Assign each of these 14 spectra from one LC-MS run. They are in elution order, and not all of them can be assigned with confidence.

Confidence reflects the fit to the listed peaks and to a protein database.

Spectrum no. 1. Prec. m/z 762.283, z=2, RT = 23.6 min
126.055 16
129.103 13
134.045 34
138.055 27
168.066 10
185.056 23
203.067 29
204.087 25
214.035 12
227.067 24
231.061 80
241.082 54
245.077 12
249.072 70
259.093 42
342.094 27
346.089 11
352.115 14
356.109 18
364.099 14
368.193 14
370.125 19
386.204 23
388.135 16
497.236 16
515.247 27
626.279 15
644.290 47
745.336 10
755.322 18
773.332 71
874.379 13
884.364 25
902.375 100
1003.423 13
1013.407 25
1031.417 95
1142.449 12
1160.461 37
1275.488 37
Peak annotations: 134.05 [y1]; 249.07 [y2]; 364.10 [y3]; 386.20 [b4]; 515.25 [b5]; 644.29 [b6]; 773.33 [b7]; 902.38 [b8]; 1031.42 [b9]; 1160.46 [b10]; 1275.49 [b11]; 231.06 [y2-H2O]; 346.09 [y3-H2O]; 368.19 [b4-H2O]; 497.24 [b5-H2O]; 626.28 [b6-H2O]; 755.32 [b7-H2O]; 884.36 [b8-H2O]; 1013.41 [b9-H2O]; 1142.45 [b10-H2O]; 745.34 [a7]; 874.38 [a8]; 1003.42 [a9]; 227.07 [int(ED-H2O)]; 241.08 [int(EE-H2O)]; 245.08 [int(ED)]; 259.09 [int(EE)]; 370.13 [int(EEE-H2O)]; 388.14 [int(EEE)]
Likeliest peptide: KGAEEEEEEEDDD
Estimated confidence: 99%
Species: Mus musculus

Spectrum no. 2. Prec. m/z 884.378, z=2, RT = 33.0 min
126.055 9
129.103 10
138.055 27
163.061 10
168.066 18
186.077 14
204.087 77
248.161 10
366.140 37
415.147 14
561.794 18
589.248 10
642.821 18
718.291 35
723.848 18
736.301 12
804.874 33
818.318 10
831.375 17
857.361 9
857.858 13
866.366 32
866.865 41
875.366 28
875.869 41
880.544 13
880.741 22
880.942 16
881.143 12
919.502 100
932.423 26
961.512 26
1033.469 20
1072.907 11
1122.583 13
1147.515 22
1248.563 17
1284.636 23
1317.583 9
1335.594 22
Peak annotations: 248.16 [y2]; 589.25 [y5]; 718.29 [y6]; 831.38 [y7]; 932.42 [y8]; 1033.47 [y9]; 1147.52 [y10]; 1248.56 [y11]; 1335.59 [y12]; 129.10 [y1-H2O]; 1317.58 [y12-H2O]; 415.15 [b4-H2O]; 818.32 [b8-H2O]; 875.37 [parent-H2O 2+]; 875.87 [parent-NH3 2+]
Likeliest peptide: ESSESTNTTIED(-h2o)EDTK
Estimated confidence: 35%
Lower-ranked matches: ESSESTNTTIEDED(-h2o)TK - 35%; ESSESTNTTIEDE(-h2o)DTK - 15%
The fragments leave the site open.

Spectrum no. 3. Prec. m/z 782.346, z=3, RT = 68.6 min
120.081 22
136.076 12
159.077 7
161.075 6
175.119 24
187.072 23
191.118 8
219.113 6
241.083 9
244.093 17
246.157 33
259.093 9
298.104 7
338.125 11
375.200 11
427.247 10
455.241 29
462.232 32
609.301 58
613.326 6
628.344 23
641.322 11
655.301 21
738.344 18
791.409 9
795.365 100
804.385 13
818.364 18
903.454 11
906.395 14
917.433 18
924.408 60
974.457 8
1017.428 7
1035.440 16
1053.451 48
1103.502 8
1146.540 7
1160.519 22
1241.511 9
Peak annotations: 175.12 [y1]; 246.16 [y2]; 375.20 [y3]; 219.11 [b2]; 455.24 [b4]; 641.32 [b5]; 804.39 [b6]; 903.45 [b7]; 191.12 [a2]; 427.25 [a4]; 613.33 [a5]; 120.08 [F immonium]; 136.08 [Y immonium]
Likeliest peptide: AFVHWYVSEGMEEGEFAEAR as its M+1 isotope
Estimated confidence: 90%

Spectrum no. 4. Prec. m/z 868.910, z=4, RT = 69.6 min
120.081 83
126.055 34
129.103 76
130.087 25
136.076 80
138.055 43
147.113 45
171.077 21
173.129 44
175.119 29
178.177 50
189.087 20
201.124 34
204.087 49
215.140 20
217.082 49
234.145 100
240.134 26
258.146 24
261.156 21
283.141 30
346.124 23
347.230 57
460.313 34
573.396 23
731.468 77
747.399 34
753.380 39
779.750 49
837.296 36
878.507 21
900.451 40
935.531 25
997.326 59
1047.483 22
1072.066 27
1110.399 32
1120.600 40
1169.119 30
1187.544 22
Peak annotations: none made
Likeliest peptide: no peptide assigned

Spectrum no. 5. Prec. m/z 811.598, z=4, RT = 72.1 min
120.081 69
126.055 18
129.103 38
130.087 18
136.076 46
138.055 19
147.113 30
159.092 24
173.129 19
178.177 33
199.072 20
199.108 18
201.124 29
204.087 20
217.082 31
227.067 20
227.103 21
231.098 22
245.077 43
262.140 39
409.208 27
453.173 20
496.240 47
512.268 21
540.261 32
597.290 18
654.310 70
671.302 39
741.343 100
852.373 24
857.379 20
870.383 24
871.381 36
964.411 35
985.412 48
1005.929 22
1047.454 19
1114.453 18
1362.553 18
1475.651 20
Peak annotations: 147.11 [y1]; 262.14 [y2]; 409.21 [y3]; 496.24 [y4]; 597.29 [y5]; 654.31 [y6]; 741.34 [y7]; 870.38 [y8]; 985.41 [y9]; 1114.45 [y10]; 1005.93 [y18 2+]; 540.26 [b5]; 671.30 [b6]; 857.38 [b7]; 1362.55 [b11]; 1475.65 [b12]; 871.38 [b14 2+]; 964.41 [b16 2+]; 129.10 [y1-H2O]; 130.09 [y1-NH3]; 852.37 [y8-H2O]; 512.27 [a5]; 173.13 [int(TV-CO)]; 199.07 [int(DT-H2O)]; 201.12 [int(TV)]; 217.08 [int(DT)]; 227.07 [int(ED-H2O)]; 231.10 [int(TE)]; 245.08 [int(ED)]; 453.17 [int(HEAD)]; 120.08 [F immonium]; 159.09 [W immonium]
Likeliest peptide: MTVAHMWFDNQ(deam)IHEADTTEDQ(deam)SGTSFDK
Estimated confidence: 85%
Lower-ranked matches: MTVAHMWFDN(deam)QIHEADTTEDQ(deam)SGTSFDK - 10%
The fragments leave the site open.

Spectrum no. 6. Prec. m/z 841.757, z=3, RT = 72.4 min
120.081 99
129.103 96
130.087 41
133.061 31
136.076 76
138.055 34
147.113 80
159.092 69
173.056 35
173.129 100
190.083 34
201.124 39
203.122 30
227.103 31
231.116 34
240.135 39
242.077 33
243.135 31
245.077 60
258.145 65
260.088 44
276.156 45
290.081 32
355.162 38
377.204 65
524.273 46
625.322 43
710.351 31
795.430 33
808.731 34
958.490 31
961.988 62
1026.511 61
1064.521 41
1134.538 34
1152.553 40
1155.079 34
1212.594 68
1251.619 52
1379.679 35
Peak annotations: 147.11 [y1]; 276.16 [y2]; 377.20 [y3]; 524.27 [y4]; 625.32 [y5]; 795.43 [y7]; 958.49 [y8]; 961.99 [y15 2+]; 1026.51 [y16 2+]; 1155.08 [y19 2+]; 1212.59 [y20 2+]; 808.73 [y20 3+]; 129.10 [y1-H2O]; 130.09 [y1-NH3]; 258.15 [y2-H2O]; 710.35 [b12-NH3 2+]; 173.06 [int(N(deam)G)]; 173.13 [int(SL-CO)]; 201.12 [int(SL)]; 242.08 [int(N(deam)GS-H2O)]; 243.14 [int(LE)]; 260.09 [int(N(deam)GS)]; 120.08 [F immonium]; 136.08 [Y immonium]; 159.09 [W immonium]
Likeliest peptide: VN(deam)GSLETKYRWTEYGLTFTEK
Estimated confidence: 99%
Species: Mus musculus

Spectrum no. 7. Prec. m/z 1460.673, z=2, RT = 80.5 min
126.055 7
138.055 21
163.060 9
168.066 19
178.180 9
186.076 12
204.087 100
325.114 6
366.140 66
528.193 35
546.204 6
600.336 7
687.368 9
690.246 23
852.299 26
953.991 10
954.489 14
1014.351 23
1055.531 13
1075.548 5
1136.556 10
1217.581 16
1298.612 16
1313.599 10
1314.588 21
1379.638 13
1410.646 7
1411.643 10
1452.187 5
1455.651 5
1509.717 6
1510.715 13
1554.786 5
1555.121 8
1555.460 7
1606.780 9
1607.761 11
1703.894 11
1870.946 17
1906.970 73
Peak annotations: none made
Likeliest peptide: none found

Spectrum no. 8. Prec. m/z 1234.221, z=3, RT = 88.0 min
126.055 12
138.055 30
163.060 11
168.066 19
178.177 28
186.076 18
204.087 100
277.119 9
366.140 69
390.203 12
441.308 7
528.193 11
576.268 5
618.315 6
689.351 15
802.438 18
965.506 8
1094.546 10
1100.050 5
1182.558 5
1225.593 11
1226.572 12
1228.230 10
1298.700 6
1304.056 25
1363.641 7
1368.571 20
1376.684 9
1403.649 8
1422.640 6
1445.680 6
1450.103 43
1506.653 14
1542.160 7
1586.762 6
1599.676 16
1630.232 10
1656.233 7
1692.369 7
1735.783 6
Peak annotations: 1304.06 [y21 2+]; 1368.57 [y22 2+]; 1450.10 [y23 2+]; 1506.65 [y24 2+]; 1542.16 [y25 2+]; 1599.68 [y26 2+]; 1656.23 [y27 2+]; 277.12 [b2]; 390.20 [b3]; 618.32 [b5]; 689.35 [b6]; 802.44 [b7]; 965.51 [b8]; 1094.55 [b9]; 1228.23 [parent-H2O 3+]
Likeliest peptide: FEIIN(deam)AIYEPTEEEC(cam)EWKPDEEDEVSEELK
Estimated confidence: 90%
Species: Mus musculus

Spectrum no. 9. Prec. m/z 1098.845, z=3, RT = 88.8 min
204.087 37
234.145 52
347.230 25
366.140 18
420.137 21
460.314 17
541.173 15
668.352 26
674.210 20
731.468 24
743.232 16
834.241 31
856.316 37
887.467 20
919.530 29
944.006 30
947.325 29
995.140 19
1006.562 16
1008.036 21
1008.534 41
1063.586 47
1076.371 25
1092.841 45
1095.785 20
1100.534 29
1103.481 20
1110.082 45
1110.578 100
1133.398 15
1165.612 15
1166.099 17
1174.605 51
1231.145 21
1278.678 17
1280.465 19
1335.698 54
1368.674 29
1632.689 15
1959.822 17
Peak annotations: 234.15 [y2]; 347.23 [y3]; 460.31 [y4]; 731.47 [y7]; 919.53 [y9]; 1006.56 [y10]; 1063.59 [y11]; 1278.68 [y14]; 1335.70 [y15]; 668.35 [y15 2+]; 887.47 [y19 2+]; 944.01 [y20 2+]; 1008.04 [y21 2+]; 1110.08 [y23 2+]; 1076.37 [b9]; 1133.40 [b10]; 1280.47 [b11]; 1959.82 [b17]; 674.21 [b6-H2O]; 834.24 [b7-H2O]; 947.33 [b8-H2O]; 1092.84 [parent-H2O 3+]; 1008.53 [y21 2+ isotope]; 1110.58 [y23 2+ isotope]
Likeliest peptide: EAESC(cam)DC(cam)LQ(-nh3)GFQLTHSLGGGTGSGMGTLLISK
Estimated confidence: 20%
Lower-ranked matches: EAESC(cam)DC(cam)LQ(-nh3)GFQLTHSLGGGTGSGMGTLLLSK - 20%
Mass alone cannot separate the I and L versions.

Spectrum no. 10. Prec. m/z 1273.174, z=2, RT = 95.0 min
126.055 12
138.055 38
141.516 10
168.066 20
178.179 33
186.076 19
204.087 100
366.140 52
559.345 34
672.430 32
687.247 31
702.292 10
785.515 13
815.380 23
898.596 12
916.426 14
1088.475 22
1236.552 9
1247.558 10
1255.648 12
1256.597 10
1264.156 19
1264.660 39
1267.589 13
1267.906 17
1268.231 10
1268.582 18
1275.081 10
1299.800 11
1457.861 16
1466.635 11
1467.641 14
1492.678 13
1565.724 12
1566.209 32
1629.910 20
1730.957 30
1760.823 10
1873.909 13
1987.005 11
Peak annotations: 559.35 [y5]; 672.43 [y6]; 785.52 [y7]; 898.60 [y8]; 1299.80 [y12]; 1457.86 [y14]; 1629.91 [y16]; 1730.96 [y17]; 702.29 [b7]; 815.38 [b8]; 916.43 [b9]; 1088.48 [b11]; 1760.82 [b18]; 1873.91 [b19]; 1987.01 [b20]; 1264.16 [parent-H2O 2+]; 1264.66 [parent-NH3 2+]
Likeliest peptide: VATAQ(deam)DDITGDGTTSNVLIIGELLK
Estimated confidence: 80%

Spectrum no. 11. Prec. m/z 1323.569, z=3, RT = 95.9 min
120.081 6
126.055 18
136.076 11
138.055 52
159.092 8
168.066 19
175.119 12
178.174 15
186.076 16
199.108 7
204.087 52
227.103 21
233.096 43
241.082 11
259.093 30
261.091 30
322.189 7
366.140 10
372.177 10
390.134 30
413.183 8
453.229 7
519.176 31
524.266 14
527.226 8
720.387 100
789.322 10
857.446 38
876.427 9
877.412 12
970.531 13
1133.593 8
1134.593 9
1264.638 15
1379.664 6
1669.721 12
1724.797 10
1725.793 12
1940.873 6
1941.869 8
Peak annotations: none made
Likeliest peptide: no confident match

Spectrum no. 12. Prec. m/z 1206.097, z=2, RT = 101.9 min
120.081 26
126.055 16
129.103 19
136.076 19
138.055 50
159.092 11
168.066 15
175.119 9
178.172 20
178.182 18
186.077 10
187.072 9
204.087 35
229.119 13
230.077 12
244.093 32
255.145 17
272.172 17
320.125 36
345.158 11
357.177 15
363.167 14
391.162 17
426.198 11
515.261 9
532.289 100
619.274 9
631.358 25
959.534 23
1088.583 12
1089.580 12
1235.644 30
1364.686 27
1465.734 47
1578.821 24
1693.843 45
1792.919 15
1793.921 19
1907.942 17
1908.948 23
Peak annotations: 175.12 [y1]; 272.17 [y2]; 532.29 [y4]; 631.36 [y5]; 959.53 [y8]; 1088.58 [y9]; 1235.64 [y10]; 1364.69 [y11]; 1465.73 [y12]; 1578.82 [y13]; 1693.84 [y14]; 1792.92 [y15]; 1907.94 [y16]; 320.13 [b3]; 391.16 [b4]; 619.27 [b6]; 255.15 [y2-NH3]; 515.26 [y4-NH3]; 363.17 [a4]; 229.12 [int(LN(deam))]; 244.09 [int(DGA)]; 357.18 [int(DGAL)]; 120.08 [F immonium]; 136.08 [Y immonium]; 1089.58 [y9 isotope]; 1793.92 [y15 isotope]; 1908.95 [y16 isotope]
Likeliest peptide: FDGALN(deam)VDLTEFQ(deam)TNLVPYPR
Estimated confidence: 98%

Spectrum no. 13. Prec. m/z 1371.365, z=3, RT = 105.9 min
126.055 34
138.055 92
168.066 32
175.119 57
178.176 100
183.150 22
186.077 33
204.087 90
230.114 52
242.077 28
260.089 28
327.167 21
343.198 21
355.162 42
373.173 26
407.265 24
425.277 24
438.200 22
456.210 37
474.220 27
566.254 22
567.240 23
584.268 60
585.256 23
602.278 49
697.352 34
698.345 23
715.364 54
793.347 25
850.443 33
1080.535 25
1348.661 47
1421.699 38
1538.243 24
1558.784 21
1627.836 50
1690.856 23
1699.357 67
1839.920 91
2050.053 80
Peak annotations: 175.12 [y1]; 850.44 [y7]; 1080.54 [y9]; 1627.84 [y14]; 1839.92 [y16]; 2050.05 [y18]; 1421.70 [y25 2+]; 1699.36 [y30 2+]; 260.09 [b3]; 373.17 [b4]; 474.22 [b5]; 602.28 [b6]; 715.36 [b7]; 1690.86 [y30-NH3 2+]; 242.08 [b3-H2O]; 355.16 [b4-H2O]; 456.21 [b5-H2O]; 584.27 [b6-H2O]; 585.26 [b6-NH3]; 697.35 [b7-H2O]; 1558.78 [b29-NH3 2+]; 230.11 [int(TQ)]; 343.20 [int(ITQ)]; 425.28 [int(PILT)]
Likeliest peptide: N(deam)GSITQIPILTMPNDDITHPIPDLTGYITEGQIYVDR
Estimated confidence: 90%

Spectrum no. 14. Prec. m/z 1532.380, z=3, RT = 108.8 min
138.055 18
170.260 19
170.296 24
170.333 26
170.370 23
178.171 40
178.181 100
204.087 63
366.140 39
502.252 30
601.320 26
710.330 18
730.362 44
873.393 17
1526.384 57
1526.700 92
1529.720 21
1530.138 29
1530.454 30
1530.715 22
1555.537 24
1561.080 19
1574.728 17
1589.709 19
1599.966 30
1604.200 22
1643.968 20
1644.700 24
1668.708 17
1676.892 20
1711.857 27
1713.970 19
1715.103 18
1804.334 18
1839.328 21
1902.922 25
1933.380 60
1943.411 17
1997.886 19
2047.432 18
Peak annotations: 710.33 [y5]; 873.39 [y6]; 1933.38 [y32 2+]; 1997.89 [y33 2+]; 2047.43 [y34 2+]; 502.25 [b5]; 601.32 [b6]; 730.36 [b7]; 1526.70 [parent-NH3 3+]
Likeliest peptide: VSDTVVEPYNATVSVH(ox)QLVENTDETYC(cam)IDNEALYDIC(cam)FR
Estimated confidence: 25%
Lower-ranked matches: VSDTVVEP(ox)YNATVSVHQLVENTDETYC(cam)IDNEALYDIC(cam)FR - 10%
The fragments leave the site open.

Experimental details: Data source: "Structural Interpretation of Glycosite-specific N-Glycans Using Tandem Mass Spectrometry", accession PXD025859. Experimental condition: organism: Mus musculus; material: brain; treatment: sialidase. The digest was prepared with trypsin. Acquisition: HCD on Orbitrap Fusion Lumos.